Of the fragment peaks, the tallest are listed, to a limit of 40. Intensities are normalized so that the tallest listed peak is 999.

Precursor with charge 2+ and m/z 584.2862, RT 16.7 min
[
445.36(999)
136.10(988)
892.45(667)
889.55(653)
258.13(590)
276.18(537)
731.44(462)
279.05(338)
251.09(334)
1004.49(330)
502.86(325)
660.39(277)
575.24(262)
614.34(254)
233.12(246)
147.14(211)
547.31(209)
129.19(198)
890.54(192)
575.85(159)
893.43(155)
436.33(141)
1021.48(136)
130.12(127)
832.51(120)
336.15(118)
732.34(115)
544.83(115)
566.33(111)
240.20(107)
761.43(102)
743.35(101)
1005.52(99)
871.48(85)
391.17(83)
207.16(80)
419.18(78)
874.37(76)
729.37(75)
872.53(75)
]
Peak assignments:
| m/z | ion |
|---|---|
| 129.19 | y1-H2O |
| 147.14 | y1 |
| 251.09 | a2 |
| 258.13 | y2-H2O |
| 276.18 | y2 |
| 279.05 | b2 |
| 336.15 | b3 |
| 391.17 | y3 |
| 419.18 | b4-H2O |
| 436.33 | y8-H2O^2 |
| 445.36 | y8^2 |
| 502.86 | y9^2 |
| 547.31 | y4 |
| 575.24 | p-H2O^2 |
| 660.39 | y5 |
| 731.44 | y6 |
| 732.34 | y6+i |
| 832.51 | y7 |
| 871.48 | y8-H2O |
| 874.37 | b8-H2O |
| 889.55 | y8 |
| 890.54 | y8+i |
| 892.45 | b8 |
| 893.43 | b8+i |
| 1004.49 | y9 |
| 1005.52 | y9+i |
| 1021.48 | b9 |
Proposed peptide: YDGTAIRDEK - very strong
Molecular formula: C49H78N14O19; Error: +0.9 ppm; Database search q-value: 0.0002; From protein: Glucose-6-phosphate 1-dehydrogenase (zwf, A0A7Y7UQL4); Protein positions: 253-262

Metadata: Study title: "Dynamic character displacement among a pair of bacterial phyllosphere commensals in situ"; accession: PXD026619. The study covers Rhizobium sp. Leaf68 and Sphingomonas sp. Leaf257. Cleaved with trypsin. Fragmentation: HCD; instrument: Orbitrap Fusion. Expect fragment mass errors of up to 0.5 m/z.